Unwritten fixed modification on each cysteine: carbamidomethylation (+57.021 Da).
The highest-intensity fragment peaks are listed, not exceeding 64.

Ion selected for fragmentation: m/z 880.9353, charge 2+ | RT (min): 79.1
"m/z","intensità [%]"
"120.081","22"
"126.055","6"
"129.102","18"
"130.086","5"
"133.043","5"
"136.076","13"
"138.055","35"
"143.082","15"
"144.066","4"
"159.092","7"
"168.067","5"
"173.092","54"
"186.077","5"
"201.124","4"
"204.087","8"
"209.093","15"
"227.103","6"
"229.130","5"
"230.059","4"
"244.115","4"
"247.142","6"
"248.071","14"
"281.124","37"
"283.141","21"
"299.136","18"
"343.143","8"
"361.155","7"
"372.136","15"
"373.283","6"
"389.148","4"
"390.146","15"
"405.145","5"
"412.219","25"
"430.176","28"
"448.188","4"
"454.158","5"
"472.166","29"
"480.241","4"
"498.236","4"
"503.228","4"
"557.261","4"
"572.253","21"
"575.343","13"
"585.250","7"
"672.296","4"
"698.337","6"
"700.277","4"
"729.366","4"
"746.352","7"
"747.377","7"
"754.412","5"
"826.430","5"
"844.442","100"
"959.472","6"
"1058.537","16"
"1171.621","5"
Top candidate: (carb)-VSCLSIVDPGDSDIIK
Est. probability: 90%
Elemental formula: C74H125N19O28S | Theoretical neutral mass: 1759.8662 Da | Precursor error: -5.8 ppm | Intensity explained: 45% | Cleavages seen: 10 of 15 | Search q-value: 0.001 | Observed mass: 1759.856 Da | Stretches of unproven order: S2-C3, G10-D11, S12-D13, I14-K16
Peaks accounted for: 373.283 (y3+) | 575.343 (y5+) | 747.377 (y7+) | 844.442 (y8+) | 959.472 (y9+) | 480.241 (y9++) | 1058.537 (y10+) | 1171.621 (y11+) | 143.082 (b1+) | 390.146 (b3+) | 503.228 (b4+) | 129.102 (y1-H2O+) | 130.086 (y1-NH3+) | 729.366 (y7-H2O+) | 826.430 (y8-H2O+) | 372.136 (b3-H2O+) | 572.253 (b5-H2O+) | 343.143 (int SCL-H2O) | 361.155 (int SCL) | 448.188 (int SCLS) | 472.166 (int PGDSD) | 585.250 (int PGDSDI) | 133.043 (immonium C(cam))

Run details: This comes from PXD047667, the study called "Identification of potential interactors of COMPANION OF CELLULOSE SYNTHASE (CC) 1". In terms of species, the sample is from Arabidopsis thaliana. Conditions of this sample: material: seedlings; time: 10 days growth; medium: liquid half-strength Murashige and Skoog with 1% sucrose; extract: microsomal fraction, anti-GFP immunoprecipitation. The digest was prepared with trypsin. Instrument: Q Exactive HF (fragmentation by HCD).